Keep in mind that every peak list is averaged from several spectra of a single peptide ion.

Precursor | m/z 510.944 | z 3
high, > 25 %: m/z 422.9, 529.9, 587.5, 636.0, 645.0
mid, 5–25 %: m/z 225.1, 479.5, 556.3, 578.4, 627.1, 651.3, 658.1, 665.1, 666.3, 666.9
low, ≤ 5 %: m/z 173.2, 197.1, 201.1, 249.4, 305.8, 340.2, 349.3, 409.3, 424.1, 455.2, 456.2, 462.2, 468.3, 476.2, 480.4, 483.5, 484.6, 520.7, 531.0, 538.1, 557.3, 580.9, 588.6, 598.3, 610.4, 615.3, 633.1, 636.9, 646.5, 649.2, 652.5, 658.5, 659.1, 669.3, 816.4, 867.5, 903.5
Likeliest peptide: ELDDTIFSLPRPK, confident
Calculated monoisotopic mass: 1529.8090 Da | Bond coverage: 7 of 12 | Protein match: Fatty acid synthase subunit beta (fas1, Q9UUG0) | Species: Schizosaccharomyces pombe | Order not fixed by the main ion series: E1-L2, L9-K13
Peaks accounted for: b2-H2O (225.1) | y5++ (305.8) | y6++ (349.3) | y7++ (422.9) | b4-H2O (455.2) | b4-H2O iso1 (456.2) | y8++ (479.5) | y9++ (529.9) | b5-H2O (556.3) | b5-H2O iso1 (557.3) | y10-H2O++ (578.4) | y10++ (587.5) | y11++ (645.0) | b6-H2O (669.3)

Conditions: Sample species: Schizosaccharomyces pombe. Fragmentation | CID. Fragment masses are of low resolution, good to about 0.5 m/z.